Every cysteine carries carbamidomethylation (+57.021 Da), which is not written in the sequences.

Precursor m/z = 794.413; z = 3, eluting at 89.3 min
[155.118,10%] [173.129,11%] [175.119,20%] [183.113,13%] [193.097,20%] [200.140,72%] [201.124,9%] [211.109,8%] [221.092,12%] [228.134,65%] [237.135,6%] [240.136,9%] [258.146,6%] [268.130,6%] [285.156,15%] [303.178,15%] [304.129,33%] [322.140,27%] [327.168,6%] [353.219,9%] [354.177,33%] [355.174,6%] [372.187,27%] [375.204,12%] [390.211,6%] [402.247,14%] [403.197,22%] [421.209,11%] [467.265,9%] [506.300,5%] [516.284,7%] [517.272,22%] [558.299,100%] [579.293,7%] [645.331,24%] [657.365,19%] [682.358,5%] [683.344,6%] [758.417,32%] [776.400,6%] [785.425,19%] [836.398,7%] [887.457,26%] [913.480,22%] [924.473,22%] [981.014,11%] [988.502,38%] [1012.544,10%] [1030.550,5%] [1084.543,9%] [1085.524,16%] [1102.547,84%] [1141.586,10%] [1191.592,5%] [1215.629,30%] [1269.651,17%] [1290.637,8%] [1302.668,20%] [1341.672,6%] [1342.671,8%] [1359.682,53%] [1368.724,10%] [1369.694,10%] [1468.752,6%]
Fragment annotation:
175.12 → y1 +R
303.18 → y2 +Q
390.21 → y3 +S
558.30 → y5 +PA
657.37 → y6 +V
785.43 → y7 +Q
913.48 → y8 +Q
1012.54 → y9 +V
1141.59 → y10 +E
1269.65 → y11 +Q
1368.72 → y12 +V
924.47 → y17 2+
981.01 → y18 2+ +L
1030.55 → y19 2+ +V
221.09 → b2 +GY
322.14 → b3 +T
421.21 → b4 +V
1468.75 → b14
887.46 → y16-NH3 2+
304.13 → b3-H2O
403.20 → b4-H2O
516.28 → b5-H2O
193.10 → a2
Suggested sequence: GYTVLGVEGHVQEVQQVPASQR
Probability: 0.99
Runners-up: n/a
Modified residues: none
Calculated mass: 2380.2135 Da
Matched intensity: 38%
Bond coverage: 15 of 21
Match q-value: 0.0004
Observed mass: 2380.217 Da

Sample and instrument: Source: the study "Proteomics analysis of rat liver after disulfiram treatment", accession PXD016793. The sample was obtained from Rattus norvegicus. Experimental condition: strain: Sprague-Dawley; material: liver; treatment: none (standard diet alone); dose: 0 mg/kg body weight; medium: standard diet; time: 12 weeks. Digestion was done with trypsin. Measured on Q Exactive (HCD).